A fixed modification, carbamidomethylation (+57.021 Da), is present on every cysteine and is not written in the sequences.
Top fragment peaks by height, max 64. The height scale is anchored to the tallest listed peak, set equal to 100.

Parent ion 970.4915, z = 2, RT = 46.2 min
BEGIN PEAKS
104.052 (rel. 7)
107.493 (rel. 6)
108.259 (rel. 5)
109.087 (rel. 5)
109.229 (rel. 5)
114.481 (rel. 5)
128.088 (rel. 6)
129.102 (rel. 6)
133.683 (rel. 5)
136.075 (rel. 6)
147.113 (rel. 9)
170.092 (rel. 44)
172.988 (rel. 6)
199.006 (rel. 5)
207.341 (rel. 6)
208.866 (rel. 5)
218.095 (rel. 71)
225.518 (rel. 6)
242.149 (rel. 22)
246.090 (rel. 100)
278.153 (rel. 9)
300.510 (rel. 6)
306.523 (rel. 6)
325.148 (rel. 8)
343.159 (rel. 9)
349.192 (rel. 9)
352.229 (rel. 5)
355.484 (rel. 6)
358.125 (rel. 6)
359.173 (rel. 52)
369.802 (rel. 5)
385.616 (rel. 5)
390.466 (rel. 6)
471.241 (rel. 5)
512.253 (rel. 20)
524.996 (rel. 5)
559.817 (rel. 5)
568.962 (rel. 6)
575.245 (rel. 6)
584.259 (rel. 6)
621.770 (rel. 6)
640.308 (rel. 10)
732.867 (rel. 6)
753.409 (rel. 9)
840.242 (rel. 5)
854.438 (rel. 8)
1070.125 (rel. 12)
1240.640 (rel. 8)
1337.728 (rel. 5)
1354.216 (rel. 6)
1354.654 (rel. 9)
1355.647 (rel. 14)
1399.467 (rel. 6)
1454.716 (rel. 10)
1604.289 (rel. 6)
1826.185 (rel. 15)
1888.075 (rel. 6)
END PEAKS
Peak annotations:
| m/z | ion |
|---|---|
| 104.052 | M immonium |
| 129.102 | y1-H2O |
| 136.075 | Y immonium |
| 147.113 | y1 |
| 218.095 | a2 |
| 242.149 | int(IQ) |
| 246.090 | b2 |
| 278.153 | y2 |
| 343.159 | int(QVD) |
| 349.192 | y3 |
| 359.173 | b3 |
| 512.253 | y4 |
| 640.308 | y5 |
| 753.409 | y6 |
| 854.438 | y7 |
| 1354.654 | y12 |
| 1355.647 | y12 iso1 |
Peptide call: NMIQVDLNGTTLQYAMK
Confidence: highly likely, 90%
Modifications: none
Elemental formula: C83H138N22O27S2
Calculated mass: 1938.9543 Da
Error: +7.3 ppm
Share of listed intensity explained: 57%
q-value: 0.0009
Neutral mass: 1938.968 Da
Stretches of unproven order: N1-M2, Q4-V5, D6-T10

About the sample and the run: The digestion used trypsin. For these measurements the instrument was LTQ Orbitrap Velos and fragmentation was done by HCD.